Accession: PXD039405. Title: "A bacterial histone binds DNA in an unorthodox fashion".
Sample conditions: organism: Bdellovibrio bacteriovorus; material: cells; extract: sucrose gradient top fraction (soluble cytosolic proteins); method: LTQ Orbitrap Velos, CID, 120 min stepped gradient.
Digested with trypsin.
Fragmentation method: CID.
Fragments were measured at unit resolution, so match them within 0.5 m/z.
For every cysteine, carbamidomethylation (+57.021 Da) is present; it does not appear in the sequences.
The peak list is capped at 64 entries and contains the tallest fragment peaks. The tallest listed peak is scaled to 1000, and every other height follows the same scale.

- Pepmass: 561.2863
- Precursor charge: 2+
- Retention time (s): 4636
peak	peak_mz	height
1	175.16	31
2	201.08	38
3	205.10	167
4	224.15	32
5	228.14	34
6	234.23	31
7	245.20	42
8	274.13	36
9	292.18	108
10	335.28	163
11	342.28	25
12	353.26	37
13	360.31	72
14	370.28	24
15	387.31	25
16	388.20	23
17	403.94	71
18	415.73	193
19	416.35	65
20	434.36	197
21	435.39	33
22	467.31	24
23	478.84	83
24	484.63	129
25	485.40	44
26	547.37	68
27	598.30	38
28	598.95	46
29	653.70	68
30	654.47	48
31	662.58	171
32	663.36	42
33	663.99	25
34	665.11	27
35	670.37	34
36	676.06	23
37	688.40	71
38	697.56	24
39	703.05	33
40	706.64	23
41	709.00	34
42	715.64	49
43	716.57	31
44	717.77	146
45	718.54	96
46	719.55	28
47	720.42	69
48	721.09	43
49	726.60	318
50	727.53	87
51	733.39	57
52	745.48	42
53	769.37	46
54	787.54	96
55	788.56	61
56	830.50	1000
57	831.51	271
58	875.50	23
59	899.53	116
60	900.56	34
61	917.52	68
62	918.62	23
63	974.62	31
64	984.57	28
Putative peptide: M[Oxidation]GSPWIVTSK 99%
PTMs: oxidation on M1 | Formula: C50H80N12O15S | Error: -0.6 ppm | Intensity explained: 54% | Bonds covered: 6 of 9 | Protein match: mannose-1-phosphate guanylyltransferase (B9G79_04565, A0A1Z3N5X9) | Position in protein: 45-54 | Organism: Bdellovibrio bacteriovorus | Order not fixed by the main ion series: P4-I6, S9-K10
Marked peaks: 234.23 (y2) | 335.28 (y3) | 434.36 (y4) | 830.50 (y7) | 415.73 (y7++) | 917.52 (y8) | 974.62 (y9) | 205.10 (b2) | 292.18 (b3) | 688.40 (b6) | 787.54 (b7) | 899.53 (y8-H2O) | 478.84 (y9-H2O++) | 274.13 (b3-H2O) | 670.37 (b6-H2O) | 769.37 (b7-H2O) | 435.39 (y4 isotope) | 788.56 (b7 isotope) | 831.51 (y7 isotope) | 918.62 (y8 isotope)